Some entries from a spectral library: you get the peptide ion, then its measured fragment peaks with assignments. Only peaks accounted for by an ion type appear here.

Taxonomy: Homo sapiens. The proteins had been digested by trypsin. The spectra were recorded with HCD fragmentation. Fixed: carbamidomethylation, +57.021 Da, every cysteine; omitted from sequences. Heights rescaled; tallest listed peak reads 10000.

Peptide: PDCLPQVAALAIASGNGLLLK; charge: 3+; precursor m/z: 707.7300
• 147.112 = 5290 "y1"
• 260.197 = 2466 "y2"
• 711.304 = 1987 "b6"
• 714.447 = 5689 "y7"
• 801.484 = 7295 "y8"
• 810.386 = 1763 "b7"
• 872.522 = 8813 "y9"
• 952.450 = 10000 "b9"
• 985.592 = 2068 "y10"
• 1056.646 = 2156 "y11"
• 1065.553 = 1680 "b10"
Estimated probability: 99%